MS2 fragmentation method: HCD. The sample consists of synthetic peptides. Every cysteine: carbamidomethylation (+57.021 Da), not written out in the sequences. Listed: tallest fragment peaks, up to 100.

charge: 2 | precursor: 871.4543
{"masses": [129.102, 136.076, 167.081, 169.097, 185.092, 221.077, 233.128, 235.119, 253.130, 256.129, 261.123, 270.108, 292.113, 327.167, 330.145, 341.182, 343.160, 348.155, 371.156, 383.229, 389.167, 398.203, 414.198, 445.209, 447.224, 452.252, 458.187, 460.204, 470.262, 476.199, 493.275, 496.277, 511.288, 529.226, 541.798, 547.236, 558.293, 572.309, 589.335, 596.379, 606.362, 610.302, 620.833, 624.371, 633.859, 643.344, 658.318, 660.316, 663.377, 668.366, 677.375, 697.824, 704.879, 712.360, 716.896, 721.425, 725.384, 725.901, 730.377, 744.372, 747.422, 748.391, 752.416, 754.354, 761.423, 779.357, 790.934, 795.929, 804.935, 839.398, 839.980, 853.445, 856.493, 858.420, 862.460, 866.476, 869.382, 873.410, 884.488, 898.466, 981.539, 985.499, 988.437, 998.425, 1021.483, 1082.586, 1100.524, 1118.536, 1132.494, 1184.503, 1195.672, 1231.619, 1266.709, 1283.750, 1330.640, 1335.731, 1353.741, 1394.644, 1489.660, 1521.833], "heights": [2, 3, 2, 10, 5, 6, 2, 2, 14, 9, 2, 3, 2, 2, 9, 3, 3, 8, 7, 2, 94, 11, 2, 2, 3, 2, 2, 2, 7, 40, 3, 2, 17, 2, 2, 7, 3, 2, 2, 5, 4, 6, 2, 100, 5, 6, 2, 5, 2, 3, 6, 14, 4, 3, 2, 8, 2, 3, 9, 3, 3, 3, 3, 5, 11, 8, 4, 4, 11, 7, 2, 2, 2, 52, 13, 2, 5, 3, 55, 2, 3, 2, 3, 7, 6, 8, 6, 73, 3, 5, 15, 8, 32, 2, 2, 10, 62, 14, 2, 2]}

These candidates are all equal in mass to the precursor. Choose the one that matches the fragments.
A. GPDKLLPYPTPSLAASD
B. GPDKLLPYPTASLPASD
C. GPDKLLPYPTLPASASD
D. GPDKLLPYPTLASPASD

Answer: D, GPDKLLPYPTLASPASD.

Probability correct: 0.99
Labelled peaks: 136.076 is imm Y, 167.081 is int. SP-H2O, 169.097 is int. PA, 185.092 is int. SP, 221.077 is y2, 233.128 is int. PY-CO, 256.129 is int. ASP, 261.123 is int. PY, 270.108 is b3, 292.113 is y3, 327.167 is int. ASPA, 341.182 is int. PDK, 343.160 is int. SPAS, 371.156 is y4-H2O, 383.229 is int. PTLA, 389.167 is y4, 398.203 is b4, 458.187 is y5-H2O, 470.262 is int. PTLAS, 476.199 is y5, 493.275 is b5-H2O, 511.288 is b5, 529.226 is y6-H2O, 541.798 is b10^2+, 547.236 is y6, 572.309 is int. PYPTL, 589.335 is b11-H2O^2+, 596.379 is a6, 606.362 is b6-H2O, 624.371 is b6, 633.859 is b12^2+, 643.344 is int. PYPTLA, 660.316 is y7, 668.366 is b13-H2O^2+, 677.375 is b13^2+, 716.896 is b14-H2O^2+, 721.425 is b7, 725.901 is b14^2+, 752.416 is b15-H2O^2+, 761.423 is b15^2+, 795.929 is b16-H2O^2+, 804.935 is b16^2+, 856.493 is a8, 858.420 is y9, 866.476 is b8-H2O, 884.488 is b8, 981.539 is b9, 1021.483 is y10, 1082.586 is b10, 1100.524 is y11-H2O, 1118.536 is y11, 1195.672 is b11, 1231.619 is y12, 1266.709 is b12, 1335.731 is b13-H2O, 1353.741 is b13, 1521.833 is b15